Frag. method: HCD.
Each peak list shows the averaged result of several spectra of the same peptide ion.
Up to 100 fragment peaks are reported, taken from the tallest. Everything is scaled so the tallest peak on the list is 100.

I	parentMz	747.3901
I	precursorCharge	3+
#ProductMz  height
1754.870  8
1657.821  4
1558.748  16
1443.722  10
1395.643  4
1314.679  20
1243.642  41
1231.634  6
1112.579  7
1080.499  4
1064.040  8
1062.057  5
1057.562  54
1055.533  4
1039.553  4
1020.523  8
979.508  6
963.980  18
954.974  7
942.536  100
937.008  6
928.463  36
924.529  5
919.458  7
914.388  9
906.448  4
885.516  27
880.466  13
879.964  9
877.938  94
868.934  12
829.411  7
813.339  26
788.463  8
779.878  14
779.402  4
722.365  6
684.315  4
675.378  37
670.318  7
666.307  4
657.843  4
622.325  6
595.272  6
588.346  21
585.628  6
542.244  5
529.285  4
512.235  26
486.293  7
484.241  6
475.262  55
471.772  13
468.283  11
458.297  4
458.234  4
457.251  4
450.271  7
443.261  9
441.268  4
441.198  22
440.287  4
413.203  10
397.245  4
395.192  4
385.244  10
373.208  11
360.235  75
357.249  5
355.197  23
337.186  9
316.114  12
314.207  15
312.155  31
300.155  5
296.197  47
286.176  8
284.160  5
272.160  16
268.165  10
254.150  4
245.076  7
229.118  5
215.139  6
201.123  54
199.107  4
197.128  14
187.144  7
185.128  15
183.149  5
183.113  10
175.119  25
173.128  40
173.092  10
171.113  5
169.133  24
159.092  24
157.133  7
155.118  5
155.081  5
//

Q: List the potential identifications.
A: LSLATPVDEAWDGPLSLN[Deamidated]GKR (99%)

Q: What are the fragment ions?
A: y9+ at 942.536; y16++ at 877.938; y3+ at 360.235; y4+ at 475.262; y10+ at 1057.562; b2+ at 201.123; b3-H2O+ at 296.197; y11+ at 1243.642; a2+ at 173.128; y6+ at 675.378; y17++ at 928.463; internal-PVD at 312.155; y8+ at 885.516; internal-PVDEA at 512.235; y1+ at 175.119; imm. W at 159.092; internal-PV-CO at 169.133; internal-GPLS at 355.197; internal-PVDE at 441.198; y5+ at 588.346; y12+ at 1314.679; y18++ at 963.980; internal-SLA at 272.160; y14+ at 1558.748; b3+ at 314.207; internal-LA at 185.128; y14++ at 779.878; internal-PV at 197.128; y9++ at 471.772; internal-DEA at 316.114; y16-H2O++ at 868.934; internal-SLAT at 373.208; b5-H2O+ at 468.283; internal-TPVD at 413.203; b2-H2O+ at 183.113; internal-AT at 173.092; internal-GPL at 268.165; b4+ at 385.244; y13+ at 1443.722; y8++ at 443.261; internal-LAT at 286.176; y19++ at 1020.523; y7+ at 788.463; y16+ at 1754.870; y20++ at 1064.040; y17-H2O++ at 919.458; internal-LA-CO at 157.133; b5+ at 486.293; y18-H2O++ at 954.974; y15++ at 829.411; internal-DE at 245.076; y13++ at 722.365; y11++ at 622.325; b10-H2O+ at 979.508; internal-GP at 155.081; a4+ at 357.249; internal-TP-CO at 171.113; y9-H2O+ at 924.529; internal-LN[Deamidated] at 229.118; y10-H2O+ at 1039.553; y4-NH3+ at 458.234; y10++ at 529.285; internal-TP at 199.107; y4-H2O+ at 457.251; internal-SLA-H2O at 254.150; y15+ at 1657.821; y12++ at 657.843; y20-NH3++ at 1055.533; a5+ at 458.297